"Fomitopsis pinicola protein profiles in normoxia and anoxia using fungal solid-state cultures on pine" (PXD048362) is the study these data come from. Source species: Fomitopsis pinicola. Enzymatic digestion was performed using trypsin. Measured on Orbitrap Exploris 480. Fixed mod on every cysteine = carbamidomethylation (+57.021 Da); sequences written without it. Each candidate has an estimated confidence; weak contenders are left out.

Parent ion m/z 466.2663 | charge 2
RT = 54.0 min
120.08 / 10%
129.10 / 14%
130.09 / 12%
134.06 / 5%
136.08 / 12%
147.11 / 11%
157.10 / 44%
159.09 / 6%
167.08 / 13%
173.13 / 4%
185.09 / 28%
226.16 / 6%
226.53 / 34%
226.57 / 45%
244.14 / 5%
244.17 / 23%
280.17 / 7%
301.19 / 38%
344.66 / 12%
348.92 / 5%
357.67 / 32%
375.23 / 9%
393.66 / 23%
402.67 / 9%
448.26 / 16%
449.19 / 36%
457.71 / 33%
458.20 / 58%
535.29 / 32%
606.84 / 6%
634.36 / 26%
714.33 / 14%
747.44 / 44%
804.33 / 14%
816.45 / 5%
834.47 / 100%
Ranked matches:
1) PSLVSFGPK (0.99)
PTMs: none | Chemical formula: C44H70N10O12 | Calculated monoisotopic mass: 930.5175 Da | Error: +0.6 ppm | Matched intensity: 54% | Backbone bonds with an ion: 8 of 8 | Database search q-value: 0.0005 | Specificity: one end was not made by the enzyme
Peak annotations: 147.11 y1, 244.17 y2, 301.19 y3, 448.26 y4, 535.29 y5, 634.36 y6, 747.44 y7, 834.47 y8, 185.09 b2, 129.10 y1-H2O, 130.09 y1-NH3, 226.16 y2-H2O, 816.45 y8-H2O, 167.08 b2-H2O, 280.17 b3-H2O, 157.10 a2, 120.08 immonium F